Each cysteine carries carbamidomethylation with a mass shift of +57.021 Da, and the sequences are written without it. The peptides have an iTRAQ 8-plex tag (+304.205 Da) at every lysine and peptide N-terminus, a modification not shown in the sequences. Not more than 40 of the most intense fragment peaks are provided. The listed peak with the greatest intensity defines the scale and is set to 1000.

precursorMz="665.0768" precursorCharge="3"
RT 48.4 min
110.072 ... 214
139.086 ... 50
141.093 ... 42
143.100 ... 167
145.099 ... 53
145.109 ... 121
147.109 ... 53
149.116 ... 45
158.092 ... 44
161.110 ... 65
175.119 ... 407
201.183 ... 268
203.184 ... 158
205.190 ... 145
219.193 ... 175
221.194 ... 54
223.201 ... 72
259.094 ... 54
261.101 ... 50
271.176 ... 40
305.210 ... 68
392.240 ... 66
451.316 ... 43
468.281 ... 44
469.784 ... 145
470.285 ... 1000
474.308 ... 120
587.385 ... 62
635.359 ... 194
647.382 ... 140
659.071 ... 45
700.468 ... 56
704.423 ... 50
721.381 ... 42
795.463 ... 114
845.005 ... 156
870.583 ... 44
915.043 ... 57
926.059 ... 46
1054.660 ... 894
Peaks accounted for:
y1+ 175.119
y4+ 474.308
y5+ 587.385
y6+ 700.468
y8+ 870.583
y10+ 1054.660
b1+ 392.240
b3++ 470.285
b7++ 647.382
y1-NH3+ 158.092
y2-NH3+ 271.176
b10-NH3++ 795.463
b11-NH3++ 845.005
prec-H2O+++ 659.071
internal PSGLL 468.281
whole tag 305.210
Candidates:
1. SKDPSGLLISVIR - firm, 99%
Calculated monoisotopic mass: 1992.2193 Da
Share of listed intensity explained: 58%
Cleavages seen: 7 of 12
Observed mass: 1992.209 Da
Order not fixed by the main ion series: K2-D3, P4-S5, G6-L7, S10-I12

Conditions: Peptides were generated by digestion with trypsin. Run on Q Exactive.